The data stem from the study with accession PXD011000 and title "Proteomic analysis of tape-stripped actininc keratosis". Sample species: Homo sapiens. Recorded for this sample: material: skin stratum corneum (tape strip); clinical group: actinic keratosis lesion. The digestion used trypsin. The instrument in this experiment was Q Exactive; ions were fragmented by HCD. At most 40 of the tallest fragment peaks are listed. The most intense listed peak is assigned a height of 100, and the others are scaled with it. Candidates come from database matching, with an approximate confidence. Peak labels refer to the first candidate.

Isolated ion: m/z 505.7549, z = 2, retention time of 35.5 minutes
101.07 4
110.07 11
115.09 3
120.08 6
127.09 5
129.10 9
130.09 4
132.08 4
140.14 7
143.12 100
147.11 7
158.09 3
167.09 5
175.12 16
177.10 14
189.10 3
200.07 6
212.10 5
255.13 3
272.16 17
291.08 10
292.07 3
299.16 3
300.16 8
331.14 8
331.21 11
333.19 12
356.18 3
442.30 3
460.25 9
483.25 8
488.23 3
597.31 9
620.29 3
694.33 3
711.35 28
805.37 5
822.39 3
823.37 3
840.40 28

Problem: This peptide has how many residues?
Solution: 8 amino acid residues.

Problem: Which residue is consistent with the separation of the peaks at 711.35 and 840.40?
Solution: With a residue mass of 129.04, glutamate (E) matches the gap of 129.05.

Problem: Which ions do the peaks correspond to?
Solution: y1 = 175.12, y3 = 331.21, y4 = 460.25, y5 = 597.31, y5++ = 299.16, y6 = 711.35, y6++ = 356.18, y7 = 840.40, b2 = 300.16, y1-NH3 = 158.09, y6-NH3 = 694.33, y7-H2O = 822.39, y7-NH3 = 823.37, a1 = 143.12, a2 = 272.16, H immonium = 110.07

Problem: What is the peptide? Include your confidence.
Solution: [Carbamidomethyl]-IENHEGVR [fairly confident]

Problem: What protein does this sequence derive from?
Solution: Pyruvate kinase PKM (PKM, P14618), residues 271 to 278.

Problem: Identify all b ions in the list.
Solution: b2.

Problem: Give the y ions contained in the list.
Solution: y1, y3, y4, y5, y6 and y7.